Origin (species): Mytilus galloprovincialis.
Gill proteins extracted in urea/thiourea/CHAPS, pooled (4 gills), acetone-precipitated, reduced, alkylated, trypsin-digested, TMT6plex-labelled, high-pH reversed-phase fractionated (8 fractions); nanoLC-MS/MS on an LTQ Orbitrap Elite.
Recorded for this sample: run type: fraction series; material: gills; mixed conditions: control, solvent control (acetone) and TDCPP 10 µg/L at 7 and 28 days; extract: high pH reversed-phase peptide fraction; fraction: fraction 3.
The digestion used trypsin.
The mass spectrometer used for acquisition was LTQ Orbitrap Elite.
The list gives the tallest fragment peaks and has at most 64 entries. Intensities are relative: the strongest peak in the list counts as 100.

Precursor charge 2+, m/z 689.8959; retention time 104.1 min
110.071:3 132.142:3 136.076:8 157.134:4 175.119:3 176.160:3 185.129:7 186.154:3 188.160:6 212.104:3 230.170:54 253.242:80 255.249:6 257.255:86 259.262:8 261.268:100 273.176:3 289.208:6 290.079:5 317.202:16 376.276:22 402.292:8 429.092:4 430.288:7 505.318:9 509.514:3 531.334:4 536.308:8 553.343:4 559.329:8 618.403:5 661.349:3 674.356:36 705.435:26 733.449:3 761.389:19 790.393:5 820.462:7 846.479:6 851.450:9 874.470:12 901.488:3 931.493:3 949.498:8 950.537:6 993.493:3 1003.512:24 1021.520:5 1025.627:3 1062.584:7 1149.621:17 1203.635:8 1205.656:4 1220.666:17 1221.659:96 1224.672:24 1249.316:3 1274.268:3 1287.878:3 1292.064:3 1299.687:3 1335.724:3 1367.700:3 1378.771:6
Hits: {"[TMT6plex]-SIEDSLEK[TMT6plex]": "very strong"}
Monoisotopic mass: 1377.7757 Da; Precursor error: +1.1 ppm; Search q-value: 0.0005; Protein match: Myosin VI (MGAL_10B023042, A0A8B6H0Z6); Location: 882-889; Protein's organism: Mytilus galloprovincialis; Order not shown by the fragments: none
Matched peaks: 376.276 y1 | 505.318 y2 | 618.403 y3 | 705.435 y4 | 820.462 y5 | 949.498 y6 | 1062.584 y7 | 317.202 b1 | 430.288 b2 | 559.329 b3 | 674.356 b4 | 761.389 b5 | 874.470 b6 | 1003.512 b7 | 931.493 y6-H2O | 289.208 a1 | 402.292 a2 | 531.334 a3 | 846.479 a6 | 230.170 cleaved tag